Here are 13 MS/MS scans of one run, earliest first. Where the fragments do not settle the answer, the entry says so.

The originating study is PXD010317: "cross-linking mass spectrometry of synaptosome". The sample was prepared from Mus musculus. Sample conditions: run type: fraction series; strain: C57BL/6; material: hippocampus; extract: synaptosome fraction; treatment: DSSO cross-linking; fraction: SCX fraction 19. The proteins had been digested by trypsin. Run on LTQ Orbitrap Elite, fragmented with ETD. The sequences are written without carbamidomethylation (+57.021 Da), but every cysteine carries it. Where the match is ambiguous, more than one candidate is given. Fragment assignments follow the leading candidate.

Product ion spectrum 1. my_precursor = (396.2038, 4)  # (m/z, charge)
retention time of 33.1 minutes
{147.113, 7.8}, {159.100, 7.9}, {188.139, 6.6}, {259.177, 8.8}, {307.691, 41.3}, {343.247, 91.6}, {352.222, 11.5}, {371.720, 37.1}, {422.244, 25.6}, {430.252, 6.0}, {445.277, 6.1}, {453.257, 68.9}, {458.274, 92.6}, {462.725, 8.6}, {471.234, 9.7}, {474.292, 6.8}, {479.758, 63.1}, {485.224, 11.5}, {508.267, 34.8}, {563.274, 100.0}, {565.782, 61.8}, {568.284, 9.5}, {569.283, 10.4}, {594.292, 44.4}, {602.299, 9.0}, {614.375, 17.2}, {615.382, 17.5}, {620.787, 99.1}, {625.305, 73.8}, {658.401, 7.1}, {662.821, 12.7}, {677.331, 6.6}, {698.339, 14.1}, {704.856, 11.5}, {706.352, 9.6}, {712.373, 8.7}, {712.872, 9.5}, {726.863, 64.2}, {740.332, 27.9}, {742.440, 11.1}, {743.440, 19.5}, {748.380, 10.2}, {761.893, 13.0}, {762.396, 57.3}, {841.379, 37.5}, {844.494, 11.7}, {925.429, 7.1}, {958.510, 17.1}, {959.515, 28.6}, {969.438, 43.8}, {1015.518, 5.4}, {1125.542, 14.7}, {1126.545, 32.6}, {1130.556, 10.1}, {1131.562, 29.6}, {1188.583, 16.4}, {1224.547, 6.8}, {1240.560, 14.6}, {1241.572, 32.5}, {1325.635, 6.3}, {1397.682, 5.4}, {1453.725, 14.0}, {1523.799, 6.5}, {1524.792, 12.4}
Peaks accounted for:
- y1, 147.113
- y4, 474.292
- z3, 343.247
- z4, 458.274
- z5, 614.375
- z5++, 307.691
- z6, 742.440
- z6++, 371.720
- z7++, 422.244
- z8, 958.510
- z8++, 479.758
- z9++, 508.267
- z10, 1130.556
- z10++, 565.782
- z11++, 594.292
- z12++, 662.821
- z13++, 698.339
- c2, 188.139
- c3, 259.177
- c5, 453.257
- c6, 568.284
- c7, 625.305
- c8, 740.332
- c9, 841.379
- c10, 969.438
- c10++, 485.224
- c11, 1125.542
- c11++, 563.274
- c12, 1240.560
- c12++, 620.787
- c13++, 677.331
- c14++, 726.863
- z5+H, 615.382
- z6+H, 743.440
- z7+H, 844.494
- z8+H, 959.515
- z10+H, 1131.562
- z11+H, 1188.583
Top hit: AVAHGDGDTQRDLVK (0.99)

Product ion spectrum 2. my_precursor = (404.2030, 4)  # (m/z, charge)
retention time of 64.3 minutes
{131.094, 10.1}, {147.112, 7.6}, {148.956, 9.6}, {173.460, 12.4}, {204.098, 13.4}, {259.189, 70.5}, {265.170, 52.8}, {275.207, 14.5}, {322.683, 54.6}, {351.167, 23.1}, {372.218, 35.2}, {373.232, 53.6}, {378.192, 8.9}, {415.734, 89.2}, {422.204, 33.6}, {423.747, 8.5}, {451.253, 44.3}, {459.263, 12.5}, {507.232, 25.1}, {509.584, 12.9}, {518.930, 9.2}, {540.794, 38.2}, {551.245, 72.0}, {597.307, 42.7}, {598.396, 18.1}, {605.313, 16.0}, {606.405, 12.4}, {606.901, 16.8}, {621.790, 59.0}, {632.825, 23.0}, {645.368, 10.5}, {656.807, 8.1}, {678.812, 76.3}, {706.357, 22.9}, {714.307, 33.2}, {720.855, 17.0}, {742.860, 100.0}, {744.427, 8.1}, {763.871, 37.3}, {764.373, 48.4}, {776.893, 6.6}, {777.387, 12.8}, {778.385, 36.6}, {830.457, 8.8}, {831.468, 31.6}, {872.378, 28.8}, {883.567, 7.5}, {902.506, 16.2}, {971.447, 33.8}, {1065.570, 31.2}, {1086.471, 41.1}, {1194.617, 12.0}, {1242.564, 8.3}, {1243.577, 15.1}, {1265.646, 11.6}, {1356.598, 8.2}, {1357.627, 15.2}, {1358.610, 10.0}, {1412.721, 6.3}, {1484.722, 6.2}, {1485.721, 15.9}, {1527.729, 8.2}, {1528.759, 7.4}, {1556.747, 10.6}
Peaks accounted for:
- y1, 147.112
- y2, 275.207
- z1, 131.094
- z2, 259.189
- z3, 373.232
- z4++, 265.170
- z5++, 322.683
- z6++, 372.218
- z7, 830.457
- z7++, 415.734
- z8++, 451.253
- z10++, 597.307
- z11++, 632.825
- z12++, 706.357
- z13++, 763.871
- z13+++, 509.584
- c2, 204.098
- c3, 351.167
- c4, 422.204
- c5, 551.245
- c6, 714.307
- c8, 872.378
- c9, 971.447
- c10, 1086.471
- c11, 1242.564
- c11++, 621.790
- c12++, 678.812
- c13, 1484.722
- c13++, 742.860
- z5+H, 645.368
- z7+H, 831.468
- z8+H, 902.506
- z9+H, 1065.570
- z10+H, 1194.617
- z11+H, 1265.646
- z12+H, 1412.721
- z13++ M+1, 764.373
Top hit: ADFAEYASVDRNKK (0.99)

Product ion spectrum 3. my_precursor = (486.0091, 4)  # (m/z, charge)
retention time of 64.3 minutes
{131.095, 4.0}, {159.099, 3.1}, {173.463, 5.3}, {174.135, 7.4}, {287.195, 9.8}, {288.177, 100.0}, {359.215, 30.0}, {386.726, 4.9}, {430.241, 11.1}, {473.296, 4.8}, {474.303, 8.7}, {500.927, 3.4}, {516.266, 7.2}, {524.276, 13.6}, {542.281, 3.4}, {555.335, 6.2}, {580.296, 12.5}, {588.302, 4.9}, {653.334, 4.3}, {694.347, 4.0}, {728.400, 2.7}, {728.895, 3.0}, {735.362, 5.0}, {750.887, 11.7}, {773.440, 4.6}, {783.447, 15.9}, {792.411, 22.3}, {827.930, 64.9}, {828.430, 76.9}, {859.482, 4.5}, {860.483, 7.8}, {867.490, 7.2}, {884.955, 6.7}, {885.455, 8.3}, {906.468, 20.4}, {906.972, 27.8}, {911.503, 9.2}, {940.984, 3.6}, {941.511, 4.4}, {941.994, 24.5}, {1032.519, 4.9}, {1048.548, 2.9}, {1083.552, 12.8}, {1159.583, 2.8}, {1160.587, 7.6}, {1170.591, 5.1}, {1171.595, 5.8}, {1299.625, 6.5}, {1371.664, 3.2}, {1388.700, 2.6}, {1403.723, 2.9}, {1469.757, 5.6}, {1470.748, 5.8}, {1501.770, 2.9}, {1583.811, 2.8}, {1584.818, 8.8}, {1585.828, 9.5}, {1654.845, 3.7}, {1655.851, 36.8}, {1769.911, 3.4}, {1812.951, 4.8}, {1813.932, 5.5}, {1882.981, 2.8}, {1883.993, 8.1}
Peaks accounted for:
- z1, 131.095
- z2, 287.195
- z4, 473.296
- z7++, 386.726
- z8, 859.482
- z8++, 430.241
- z10++, 516.266
- z11, 1159.583
- z11++, 580.296
- z13++, 694.347
- z15, 1583.811
- z15++, 792.411
- z16, 1654.845
- z16++, 827.930
- z17++, 884.955
- c1, 174.135
- c2, 288.177
- c3, 359.215
- c5, 555.335
- c7, 783.447
- c8, 911.503
- c10, 1083.552
- c10++, 542.281
- c11, 1170.591
- c12, 1299.625
- c14, 1469.757
- c14++, 735.362
- c16, 1655.851
- c16++, 828.430
- c17++, 906.468
- z4+H, 474.303
- z8+H, 860.483
- z11+H, 1160.587
- z13+H, 1388.700
- z15+H, 1584.818
- z17+H, 1769.911
- z17++ M+1, 885.455
- c17++ M+1, 906.972
- c11 M+1, 1171.595
- c14 M+1, 1470.748
- z15+H M+1, 1585.828
Top hit: RNAVPDIQGDSEAVSVRK (0.99)

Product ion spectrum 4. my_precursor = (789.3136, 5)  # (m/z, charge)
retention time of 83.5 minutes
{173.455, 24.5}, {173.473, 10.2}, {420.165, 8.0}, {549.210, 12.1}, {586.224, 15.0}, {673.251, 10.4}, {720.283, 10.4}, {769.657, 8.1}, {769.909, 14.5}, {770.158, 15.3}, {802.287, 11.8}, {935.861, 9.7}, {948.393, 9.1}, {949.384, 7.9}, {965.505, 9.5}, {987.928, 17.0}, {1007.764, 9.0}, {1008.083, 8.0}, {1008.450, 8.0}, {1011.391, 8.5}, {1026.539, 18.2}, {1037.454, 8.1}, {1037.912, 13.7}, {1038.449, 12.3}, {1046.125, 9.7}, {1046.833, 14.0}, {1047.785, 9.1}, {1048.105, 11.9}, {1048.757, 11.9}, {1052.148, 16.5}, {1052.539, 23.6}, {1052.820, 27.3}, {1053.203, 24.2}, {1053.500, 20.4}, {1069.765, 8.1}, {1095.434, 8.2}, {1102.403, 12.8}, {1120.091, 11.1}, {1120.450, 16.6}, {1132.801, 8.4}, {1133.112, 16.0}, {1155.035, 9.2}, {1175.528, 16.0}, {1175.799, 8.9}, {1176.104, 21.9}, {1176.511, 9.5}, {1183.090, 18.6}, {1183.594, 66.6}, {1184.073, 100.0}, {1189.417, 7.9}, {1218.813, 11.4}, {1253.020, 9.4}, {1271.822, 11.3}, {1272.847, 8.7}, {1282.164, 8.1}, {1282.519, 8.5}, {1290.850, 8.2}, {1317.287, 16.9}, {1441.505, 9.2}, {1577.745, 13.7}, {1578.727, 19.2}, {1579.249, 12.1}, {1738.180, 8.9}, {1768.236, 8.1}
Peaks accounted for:
- z3, 420.165
- z4, 549.210
- z28+++, 1048.105
- c6, 586.224
- c7, 673.251
- c8, 802.287
- c11, 1102.403
- c12, 1189.417
- c14, 1441.505
- c18++, 935.861
- c35+++, 1271.822
Top hit: DSGHGDSEQGDSDHDVTNRGQSAGMDLFSNCTEECK (0.90)

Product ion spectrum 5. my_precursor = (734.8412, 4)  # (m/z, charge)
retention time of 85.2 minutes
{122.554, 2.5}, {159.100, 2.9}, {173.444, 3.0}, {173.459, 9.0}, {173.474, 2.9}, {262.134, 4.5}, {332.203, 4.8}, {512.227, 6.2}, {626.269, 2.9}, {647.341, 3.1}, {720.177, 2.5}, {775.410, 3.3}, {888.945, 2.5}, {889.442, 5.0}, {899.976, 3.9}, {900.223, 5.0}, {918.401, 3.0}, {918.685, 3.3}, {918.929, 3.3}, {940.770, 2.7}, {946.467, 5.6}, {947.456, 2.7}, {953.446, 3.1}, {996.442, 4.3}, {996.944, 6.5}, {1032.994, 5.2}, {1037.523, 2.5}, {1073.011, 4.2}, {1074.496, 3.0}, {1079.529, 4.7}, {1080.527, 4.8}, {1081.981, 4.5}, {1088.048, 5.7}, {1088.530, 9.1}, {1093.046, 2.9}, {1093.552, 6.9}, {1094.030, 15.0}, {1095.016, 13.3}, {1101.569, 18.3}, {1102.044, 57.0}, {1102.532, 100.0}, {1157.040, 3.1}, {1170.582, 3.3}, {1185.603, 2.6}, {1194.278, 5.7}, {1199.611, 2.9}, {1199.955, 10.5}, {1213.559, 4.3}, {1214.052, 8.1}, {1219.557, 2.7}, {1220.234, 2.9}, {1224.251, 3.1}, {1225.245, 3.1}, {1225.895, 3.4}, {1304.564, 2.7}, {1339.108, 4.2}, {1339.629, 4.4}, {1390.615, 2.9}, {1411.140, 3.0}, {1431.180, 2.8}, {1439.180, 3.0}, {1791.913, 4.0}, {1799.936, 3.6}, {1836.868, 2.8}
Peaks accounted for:
- z2, 262.134
- z4, 512.227
- z5, 626.269
- z17++, 918.401
- z18++, 996.442
- z20++, 1081.981
- c3, 332.203
- c6, 647.341
- c7, 775.410
- c8, 889.442
- c9, 946.467
- c17++, 888.945
- c23++, 1213.559
- z12+H, 1390.615
- z18++ M+1, 996.944
- c23++ M+1, 1214.052
Top hit: TRGDLSQNGRGSNSTLDTEGTFNSYMK (0.90)

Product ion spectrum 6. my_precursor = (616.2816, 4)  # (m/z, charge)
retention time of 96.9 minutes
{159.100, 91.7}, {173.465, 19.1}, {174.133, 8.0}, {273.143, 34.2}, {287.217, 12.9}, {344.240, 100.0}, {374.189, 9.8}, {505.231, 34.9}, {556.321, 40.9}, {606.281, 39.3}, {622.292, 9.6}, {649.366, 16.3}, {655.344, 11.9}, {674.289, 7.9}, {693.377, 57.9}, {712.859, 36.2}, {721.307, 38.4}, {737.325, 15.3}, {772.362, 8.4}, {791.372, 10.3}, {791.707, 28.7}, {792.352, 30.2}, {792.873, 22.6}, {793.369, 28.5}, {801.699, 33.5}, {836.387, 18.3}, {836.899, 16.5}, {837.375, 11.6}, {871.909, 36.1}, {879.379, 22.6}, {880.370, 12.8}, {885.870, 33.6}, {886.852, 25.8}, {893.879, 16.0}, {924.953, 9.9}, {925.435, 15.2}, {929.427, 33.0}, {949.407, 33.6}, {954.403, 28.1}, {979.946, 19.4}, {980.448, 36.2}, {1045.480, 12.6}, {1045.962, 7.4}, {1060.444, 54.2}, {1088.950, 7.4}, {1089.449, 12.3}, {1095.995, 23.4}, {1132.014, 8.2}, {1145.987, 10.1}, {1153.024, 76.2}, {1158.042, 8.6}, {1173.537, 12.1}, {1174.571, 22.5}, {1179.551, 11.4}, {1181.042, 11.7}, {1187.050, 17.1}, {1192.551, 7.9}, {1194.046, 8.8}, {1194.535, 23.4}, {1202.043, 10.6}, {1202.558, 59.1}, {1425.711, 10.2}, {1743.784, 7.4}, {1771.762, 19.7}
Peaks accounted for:
- y6, 737.325
- z1, 159.100
- z2, 273.143
- z3, 374.189
- z4, 505.231
- z5, 606.281
- z6, 721.307
- z7, 792.352
- z8, 879.379
- z15++, 885.870
- z16++, 954.403
- z18++, 1060.444
- z19++, 1088.950
- c1, 174.133
- c2, 287.217
- c3, 344.240
- c5, 556.321
- c6, 693.377
- c11++, 655.344
- c12++, 712.859
- c13++, 792.873
- c14++, 836.387
- c15++, 871.909
- c16++, 929.427
- c17++, 979.946
- c18++, 1045.480
- c19++, 1095.995
- c20++, 1153.024
- c13++ M+1, 793.369
- c17++ M+1, 980.448
- z19++ M+1, 1089.449
Top hit: RIGDPHLVICMDCSADTMTNR (0.99)

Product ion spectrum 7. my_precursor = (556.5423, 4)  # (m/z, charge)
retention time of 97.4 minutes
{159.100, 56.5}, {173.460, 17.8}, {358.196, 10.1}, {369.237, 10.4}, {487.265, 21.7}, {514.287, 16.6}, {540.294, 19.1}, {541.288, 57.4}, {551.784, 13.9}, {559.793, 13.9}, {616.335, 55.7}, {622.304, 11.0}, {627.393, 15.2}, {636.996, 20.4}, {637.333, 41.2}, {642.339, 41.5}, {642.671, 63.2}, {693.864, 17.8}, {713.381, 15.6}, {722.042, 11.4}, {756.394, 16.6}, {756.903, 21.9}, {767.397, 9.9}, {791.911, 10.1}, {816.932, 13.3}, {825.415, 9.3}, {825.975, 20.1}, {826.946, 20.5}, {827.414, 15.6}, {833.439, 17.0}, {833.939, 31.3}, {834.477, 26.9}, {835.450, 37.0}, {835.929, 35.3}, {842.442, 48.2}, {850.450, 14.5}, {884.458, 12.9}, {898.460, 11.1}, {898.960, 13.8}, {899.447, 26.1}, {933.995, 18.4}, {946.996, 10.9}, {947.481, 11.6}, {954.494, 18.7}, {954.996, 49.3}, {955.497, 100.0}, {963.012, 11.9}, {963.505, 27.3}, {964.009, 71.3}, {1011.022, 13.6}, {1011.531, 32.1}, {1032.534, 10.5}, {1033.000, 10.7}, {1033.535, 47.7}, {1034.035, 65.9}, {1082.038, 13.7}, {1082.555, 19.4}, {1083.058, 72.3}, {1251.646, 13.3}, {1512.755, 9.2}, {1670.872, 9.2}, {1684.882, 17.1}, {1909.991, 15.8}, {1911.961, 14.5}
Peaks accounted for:
- z1, 159.100
- z8++, 487.265
- z9++, 551.784
- z13++, 756.394
- z14++, 791.911
- z15++, 842.442
- z17++, 954.494
- z18++, 1011.022
- c4, 541.288
- c5, 642.339
- c6, 713.381
- c11, 1251.646
- c17, 1909.991
- c17++, 955.497
- c18++, 1033.535
- z15+H, 1684.882
- z18++ M+1, 1011.531
- c18++ M+1, 1034.035
Top hit: WLSHTAAPQIEEEVSLTRR (0.99)

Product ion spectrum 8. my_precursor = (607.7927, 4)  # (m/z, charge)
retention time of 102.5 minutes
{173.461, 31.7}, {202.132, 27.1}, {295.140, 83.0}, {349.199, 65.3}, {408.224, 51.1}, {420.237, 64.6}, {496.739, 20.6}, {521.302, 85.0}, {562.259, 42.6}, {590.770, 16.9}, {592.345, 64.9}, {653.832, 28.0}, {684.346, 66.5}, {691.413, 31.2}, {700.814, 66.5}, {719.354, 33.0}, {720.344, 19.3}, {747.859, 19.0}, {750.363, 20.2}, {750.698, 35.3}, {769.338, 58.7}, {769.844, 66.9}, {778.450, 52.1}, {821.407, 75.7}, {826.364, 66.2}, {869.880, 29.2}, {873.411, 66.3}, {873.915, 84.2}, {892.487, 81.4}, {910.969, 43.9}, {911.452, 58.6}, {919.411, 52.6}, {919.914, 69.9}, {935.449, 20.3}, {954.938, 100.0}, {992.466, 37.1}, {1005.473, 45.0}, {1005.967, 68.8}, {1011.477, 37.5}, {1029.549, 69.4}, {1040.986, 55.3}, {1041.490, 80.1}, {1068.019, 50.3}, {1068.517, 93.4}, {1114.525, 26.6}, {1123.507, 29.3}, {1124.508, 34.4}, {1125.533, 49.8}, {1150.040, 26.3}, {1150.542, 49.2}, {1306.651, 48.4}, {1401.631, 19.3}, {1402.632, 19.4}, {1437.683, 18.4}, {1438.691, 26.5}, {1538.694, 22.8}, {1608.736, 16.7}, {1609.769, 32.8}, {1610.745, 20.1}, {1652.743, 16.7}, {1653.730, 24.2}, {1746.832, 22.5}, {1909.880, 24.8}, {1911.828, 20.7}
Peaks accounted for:
- z2, 202.132
- z3, 349.199
- z4, 420.237
- z6, 684.346
- z7, 821.407
- z9, 935.449
- z10, 992.466
- z10++, 496.739
- z11, 1123.507
- z11++, 562.259
- z12++, 590.770
- z14++, 700.814
- z15++, 769.338
- z16++, 826.364
- z17++, 869.880
- z18++, 919.411
- z20++, 1011.477
- z21++, 1068.019
- z22+++, 750.363
- c2, 295.140
- c3, 408.224
- c4, 521.302
- c5, 592.345
- c6, 691.413
- c7, 778.450
- c8, 892.487
- c9, 1029.549
- c12, 1306.651
- c12++, 653.832
- c13, 1437.683
- c13++, 719.354
- c14++, 747.859
- c17++, 873.411
- c18++, 954.938
- c19++, 1005.473
- c20++, 1040.986
- c21++, 1114.525
- c22++, 1150.040
- z14+H, 1401.631
- z22+++ M+1, 750.698
- z15++ M+1, 769.844
- c17++ M+1, 873.915
- z18++ M+1, 919.914
- c19++ M+1, 1005.967
- c20++ M+1, 1041.490
- z21++ M+1, 1068.517
- z11 M+1, 1124.508
- c22++ M+1, 1150.542
- z14+H M+1, 1402.632
- c13 M+1, 1438.691
Top hit: YNLIAVSNHYGGMGGGHYTAFAK (0.99)

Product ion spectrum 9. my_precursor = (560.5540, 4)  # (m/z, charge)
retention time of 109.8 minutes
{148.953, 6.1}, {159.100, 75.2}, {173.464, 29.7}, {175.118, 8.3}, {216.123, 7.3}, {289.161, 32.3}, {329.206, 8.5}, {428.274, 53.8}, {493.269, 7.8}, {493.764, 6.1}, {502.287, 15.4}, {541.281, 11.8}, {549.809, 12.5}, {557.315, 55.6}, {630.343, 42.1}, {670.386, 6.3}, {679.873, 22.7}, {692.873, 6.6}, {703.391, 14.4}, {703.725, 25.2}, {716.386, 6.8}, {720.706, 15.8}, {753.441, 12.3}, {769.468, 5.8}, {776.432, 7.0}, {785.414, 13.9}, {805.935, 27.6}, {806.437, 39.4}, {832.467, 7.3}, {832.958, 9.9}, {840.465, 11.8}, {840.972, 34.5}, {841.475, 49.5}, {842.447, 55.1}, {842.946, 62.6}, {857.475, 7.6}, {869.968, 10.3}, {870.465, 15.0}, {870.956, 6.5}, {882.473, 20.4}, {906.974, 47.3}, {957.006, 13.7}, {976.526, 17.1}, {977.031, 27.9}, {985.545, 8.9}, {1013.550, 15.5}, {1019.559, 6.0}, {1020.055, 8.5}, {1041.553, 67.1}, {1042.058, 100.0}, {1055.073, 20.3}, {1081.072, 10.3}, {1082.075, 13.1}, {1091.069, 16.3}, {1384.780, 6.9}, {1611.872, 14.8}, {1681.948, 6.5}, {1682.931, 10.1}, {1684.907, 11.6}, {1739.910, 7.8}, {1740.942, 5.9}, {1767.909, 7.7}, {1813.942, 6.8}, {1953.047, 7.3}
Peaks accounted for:
- y1, 175.118
- y6, 670.386
- z1, 159.100
- z2, 216.123
- z3, 329.206
- z4, 428.274
- z5, 557.315
- z7, 753.441
- z8, 882.473
- z14++, 805.935
- z15++, 869.968
- z17++, 976.526
- z18+++, 703.391
- c2, 289.161
- c4, 502.287
- c5, 630.343
- c7, 857.475
- c8, 985.545
- c8++, 493.269
- c9++, 549.809
- c11++, 679.873
- c14++, 842.447
- c15++, 906.974
- c18++, 1041.553
- z14+H, 1611.872
- z17+H, 1953.047
- z18+++ M+1, 703.725
- z14++ M+1, 806.437
- c14++ M+1, 842.946
- z15++ M+1, 870.465
- z17++ M+1, 977.031
- c18++ M+1, 1042.058
Top hit: DRRGQNIQLYPEVPEVLGR (0.99)

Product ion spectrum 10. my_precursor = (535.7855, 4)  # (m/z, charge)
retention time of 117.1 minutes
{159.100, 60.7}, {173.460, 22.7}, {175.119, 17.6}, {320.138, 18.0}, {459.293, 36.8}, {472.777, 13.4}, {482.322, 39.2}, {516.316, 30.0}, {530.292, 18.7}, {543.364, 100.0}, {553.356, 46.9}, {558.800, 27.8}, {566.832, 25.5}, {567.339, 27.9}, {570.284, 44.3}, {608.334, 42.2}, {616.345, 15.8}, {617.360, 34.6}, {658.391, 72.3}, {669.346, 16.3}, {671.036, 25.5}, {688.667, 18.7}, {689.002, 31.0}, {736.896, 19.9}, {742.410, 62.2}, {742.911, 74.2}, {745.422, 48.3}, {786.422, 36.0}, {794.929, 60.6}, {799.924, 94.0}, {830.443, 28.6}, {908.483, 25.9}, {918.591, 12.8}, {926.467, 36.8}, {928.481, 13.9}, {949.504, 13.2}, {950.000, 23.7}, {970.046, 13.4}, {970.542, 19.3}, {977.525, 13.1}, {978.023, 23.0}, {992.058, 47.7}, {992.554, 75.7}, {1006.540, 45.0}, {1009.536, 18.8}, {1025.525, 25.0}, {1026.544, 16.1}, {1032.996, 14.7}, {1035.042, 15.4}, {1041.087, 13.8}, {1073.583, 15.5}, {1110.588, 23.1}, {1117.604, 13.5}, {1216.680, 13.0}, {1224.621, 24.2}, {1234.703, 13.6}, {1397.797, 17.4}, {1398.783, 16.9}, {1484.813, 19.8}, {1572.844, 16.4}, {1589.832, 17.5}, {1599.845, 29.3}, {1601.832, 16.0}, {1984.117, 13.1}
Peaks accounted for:
- z8++, 472.777
- z9++, 530.292
- z10++, 558.800
- z11++, 608.334
- z13++, 736.896
- z14++, 786.422
- c3, 320.138
- c5, 570.284
- c6, 669.346
- c8, 926.467
- c9, 1025.525
- z10+H, 1117.604
Top hit: GNMLHVAWVGDSQVMLVRK (0.90)

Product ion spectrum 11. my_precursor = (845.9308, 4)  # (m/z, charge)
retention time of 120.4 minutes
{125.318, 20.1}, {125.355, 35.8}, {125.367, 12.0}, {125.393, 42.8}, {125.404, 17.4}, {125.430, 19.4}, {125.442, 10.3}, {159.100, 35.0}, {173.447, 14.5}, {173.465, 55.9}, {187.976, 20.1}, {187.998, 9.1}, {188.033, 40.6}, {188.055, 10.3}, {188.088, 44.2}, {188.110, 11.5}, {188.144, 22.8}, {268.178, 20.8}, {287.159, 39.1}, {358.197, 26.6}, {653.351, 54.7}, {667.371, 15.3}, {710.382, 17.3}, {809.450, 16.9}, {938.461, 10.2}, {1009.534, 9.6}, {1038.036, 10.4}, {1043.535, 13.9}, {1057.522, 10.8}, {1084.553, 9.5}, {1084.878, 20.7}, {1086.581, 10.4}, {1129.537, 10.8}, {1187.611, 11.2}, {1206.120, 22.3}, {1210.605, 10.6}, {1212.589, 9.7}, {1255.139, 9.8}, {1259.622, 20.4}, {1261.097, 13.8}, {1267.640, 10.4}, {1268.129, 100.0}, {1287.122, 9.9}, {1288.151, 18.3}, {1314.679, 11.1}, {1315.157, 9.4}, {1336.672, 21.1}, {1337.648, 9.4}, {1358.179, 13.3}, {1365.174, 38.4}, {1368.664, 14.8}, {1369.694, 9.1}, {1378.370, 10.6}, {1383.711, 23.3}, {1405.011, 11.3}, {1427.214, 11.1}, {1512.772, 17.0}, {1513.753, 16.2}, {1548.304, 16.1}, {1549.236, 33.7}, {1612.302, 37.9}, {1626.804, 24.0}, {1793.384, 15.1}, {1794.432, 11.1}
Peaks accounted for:
- z1, 159.100
- z2, 287.159
- z3, 358.197
- z6, 653.351
- z7, 710.382
- z8, 809.450
- z10, 1043.535
- z21++, 1086.581
- z27++, 1314.679
- z28++, 1358.179
- z32+++, 1084.553
- c2, 268.178
- c5, 667.371
- c9, 1009.534
- c12, 1210.605
- c14, 1368.664
- c25++, 1287.122
- c26++, 1336.672
- c27++, 1365.174
- c30++, 1512.772
- c31++, 1548.304
- c32++, 1612.302
- z32+++ M+1, 1084.878
Top hit: LHYVHSTPGGSGSANPPVLSTVYAYVGTPPAQR (0.90)

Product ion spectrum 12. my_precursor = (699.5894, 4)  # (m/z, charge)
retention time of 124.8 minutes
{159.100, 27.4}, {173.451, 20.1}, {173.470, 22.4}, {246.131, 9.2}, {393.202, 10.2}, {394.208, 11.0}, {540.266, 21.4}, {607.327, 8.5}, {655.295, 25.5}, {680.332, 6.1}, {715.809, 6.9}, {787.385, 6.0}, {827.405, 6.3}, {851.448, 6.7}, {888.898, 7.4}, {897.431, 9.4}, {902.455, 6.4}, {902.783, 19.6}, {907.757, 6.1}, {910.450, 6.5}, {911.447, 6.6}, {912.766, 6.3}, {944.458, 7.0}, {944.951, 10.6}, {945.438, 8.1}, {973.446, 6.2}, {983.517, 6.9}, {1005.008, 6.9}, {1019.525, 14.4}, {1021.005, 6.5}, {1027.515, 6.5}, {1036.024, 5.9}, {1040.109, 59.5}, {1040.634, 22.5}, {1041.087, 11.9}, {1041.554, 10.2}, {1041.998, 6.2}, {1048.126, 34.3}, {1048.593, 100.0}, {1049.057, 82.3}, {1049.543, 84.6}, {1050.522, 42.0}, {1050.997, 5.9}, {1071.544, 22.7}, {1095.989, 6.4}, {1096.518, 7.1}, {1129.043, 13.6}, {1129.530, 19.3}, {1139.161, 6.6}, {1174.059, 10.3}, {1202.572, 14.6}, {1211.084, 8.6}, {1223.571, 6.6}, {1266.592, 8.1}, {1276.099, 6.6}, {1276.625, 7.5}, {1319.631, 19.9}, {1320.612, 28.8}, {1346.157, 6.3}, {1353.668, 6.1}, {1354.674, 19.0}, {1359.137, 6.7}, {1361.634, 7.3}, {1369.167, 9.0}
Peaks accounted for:
- y7, 827.405
- y9, 1027.515
- z1, 159.100
- z2, 246.131
- z3, 393.202
- z4, 540.266
- z5, 655.295
- z8, 910.450
- z11, 1223.571
- z17++, 944.951
- z18++, 973.446
- c3, 394.208
- c5, 607.327
- c7, 851.448
- c14++, 787.385
- c20++, 1071.544
- c21++, 1129.043
- c22++, 1202.572
- c23++, 1276.099
- c24++, 1319.631
- z8 M+1, 911.447
Top hit: FTQGRFPGLHSPACDPTVGVDFFSR (0.90)

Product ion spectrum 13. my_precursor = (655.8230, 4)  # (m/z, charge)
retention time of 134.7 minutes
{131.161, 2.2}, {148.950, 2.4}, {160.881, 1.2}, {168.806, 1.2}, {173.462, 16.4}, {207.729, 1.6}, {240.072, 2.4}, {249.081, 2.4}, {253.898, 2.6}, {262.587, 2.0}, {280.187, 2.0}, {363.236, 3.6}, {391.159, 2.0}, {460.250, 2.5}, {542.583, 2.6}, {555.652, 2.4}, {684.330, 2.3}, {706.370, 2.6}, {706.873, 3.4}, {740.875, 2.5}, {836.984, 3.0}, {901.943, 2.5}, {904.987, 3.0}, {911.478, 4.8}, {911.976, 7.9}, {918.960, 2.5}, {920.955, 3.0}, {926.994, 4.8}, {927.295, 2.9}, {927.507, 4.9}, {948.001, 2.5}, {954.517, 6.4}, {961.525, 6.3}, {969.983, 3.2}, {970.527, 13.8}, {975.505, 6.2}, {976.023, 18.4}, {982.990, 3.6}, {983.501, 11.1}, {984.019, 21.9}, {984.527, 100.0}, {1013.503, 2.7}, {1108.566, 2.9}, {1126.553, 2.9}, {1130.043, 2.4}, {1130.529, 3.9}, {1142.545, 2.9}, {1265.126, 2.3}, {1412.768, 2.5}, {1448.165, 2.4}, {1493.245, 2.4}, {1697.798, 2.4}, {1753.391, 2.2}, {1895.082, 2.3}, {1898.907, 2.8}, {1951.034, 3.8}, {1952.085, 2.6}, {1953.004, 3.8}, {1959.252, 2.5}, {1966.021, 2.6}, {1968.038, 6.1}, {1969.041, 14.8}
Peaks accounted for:
- z20++, 1130.043
- c3, 363.236
- c10, 1013.503
- c11, 1142.545
- c13++, 706.370
- c20++, 1126.553
- c13++ M+1, 706.873
Top hit: VFVGYNSTGAELRHWSDMLANPR (0.60)